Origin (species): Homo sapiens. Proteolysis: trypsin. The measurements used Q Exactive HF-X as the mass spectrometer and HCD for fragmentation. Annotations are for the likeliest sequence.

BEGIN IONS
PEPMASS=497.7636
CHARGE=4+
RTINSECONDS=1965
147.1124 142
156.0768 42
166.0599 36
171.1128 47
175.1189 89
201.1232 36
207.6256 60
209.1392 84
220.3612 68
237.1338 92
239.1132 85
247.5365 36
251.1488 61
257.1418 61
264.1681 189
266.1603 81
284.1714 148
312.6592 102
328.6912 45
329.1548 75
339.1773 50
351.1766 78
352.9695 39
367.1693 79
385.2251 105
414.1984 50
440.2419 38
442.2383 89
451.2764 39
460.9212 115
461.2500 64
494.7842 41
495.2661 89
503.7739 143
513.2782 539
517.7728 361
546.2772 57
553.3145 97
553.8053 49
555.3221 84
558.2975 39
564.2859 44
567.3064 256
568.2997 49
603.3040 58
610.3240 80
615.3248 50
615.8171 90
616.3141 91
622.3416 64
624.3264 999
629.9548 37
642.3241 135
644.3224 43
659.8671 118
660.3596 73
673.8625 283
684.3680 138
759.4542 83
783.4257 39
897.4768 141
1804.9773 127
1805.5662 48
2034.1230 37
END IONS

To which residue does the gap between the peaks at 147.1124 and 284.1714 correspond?
Peak-to-peak difference 137.0590; matches histidine (H), residue mass 137.0589.

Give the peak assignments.
147.1124 -> y1 | 284.1714 -> y2 | 385.2251 -> y3 | 513.2782 -> y5 | 257.1418 -> y5++ | 642.3241 -> y6 | 546.2772 -> y10++ | 603.3040 -> y11++ | 329.1548 -> b3 | 442.2383 -> b4 | 555.3221 -> b5 | 684.3680 -> b6 | 783.4257 -> b7 | 897.4768 -> b8 | 517.7728 -> b9++ | 567.3064 -> b10++ | 624.3264 -> b11++ | 673.8625 -> b12++ | 266.1603 -> y2-H2O | 495.2661 -> y5-H2O | 312.6592 -> y6-H2O++ | 644.3224 -> y12-NH3++ | 156.0768 -> b3-H2O++ | 440.2419 -> b8-H2O++ | 558.2975 -> b10-H2O++ | 615.3248 -> b11-H2O++ | 615.8171 -> b11-NH3++ | 209.1392 -> int. HV-CO | 237.1338 -> int. HV | 239.1132 -> int. TH | 351.1766 -> int. VNH | 367.1693 -> int. GATH | 616.3141 -> b11-NH3++ 13C

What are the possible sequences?
GDRILEVNHVNVEGATHK
Est. probability: 0.99
Alternatives: -

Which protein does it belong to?
Sorting nexin-27 (SNX27, Q96L92), residues 98 to 115.